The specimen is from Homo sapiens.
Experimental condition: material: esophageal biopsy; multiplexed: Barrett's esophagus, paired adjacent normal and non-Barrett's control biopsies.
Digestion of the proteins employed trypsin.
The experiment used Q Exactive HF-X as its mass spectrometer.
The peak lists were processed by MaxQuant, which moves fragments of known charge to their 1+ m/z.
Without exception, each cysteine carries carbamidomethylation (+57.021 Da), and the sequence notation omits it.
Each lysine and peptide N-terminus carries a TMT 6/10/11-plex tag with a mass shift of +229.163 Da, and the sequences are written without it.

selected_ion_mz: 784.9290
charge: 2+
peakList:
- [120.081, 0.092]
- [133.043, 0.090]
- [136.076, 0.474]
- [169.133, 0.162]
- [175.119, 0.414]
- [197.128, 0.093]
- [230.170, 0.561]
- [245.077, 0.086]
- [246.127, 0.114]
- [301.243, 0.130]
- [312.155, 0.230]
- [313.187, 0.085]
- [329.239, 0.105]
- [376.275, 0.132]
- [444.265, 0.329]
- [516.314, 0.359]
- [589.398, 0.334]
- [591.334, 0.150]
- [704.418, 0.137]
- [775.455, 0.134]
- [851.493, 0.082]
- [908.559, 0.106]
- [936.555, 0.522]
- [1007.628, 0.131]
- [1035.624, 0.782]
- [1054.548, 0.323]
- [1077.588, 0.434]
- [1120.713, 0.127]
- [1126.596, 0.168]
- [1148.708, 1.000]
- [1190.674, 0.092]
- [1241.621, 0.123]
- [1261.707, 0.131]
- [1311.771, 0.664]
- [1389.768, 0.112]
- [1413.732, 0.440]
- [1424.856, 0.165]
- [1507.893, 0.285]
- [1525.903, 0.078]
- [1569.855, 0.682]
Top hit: VDFIAYDVLER, 0.99
Chemical formula: C70[13C]4H114N15[15N]O21
Calculated mass: 1567.8449 Da
Matched intensity: 27%
Organism: Homo sapiens
Order taken from the database: Y6-D7, V8-E10
Peak identities: 120.081 imm. F, 136.076 imm. Y, 175.119 y1, 230.170 tag ion, 301.243 a1, 329.239 b1, 444.265 b2, 516.314 y4, 591.334 b3, 704.418 b4, 775.455 b5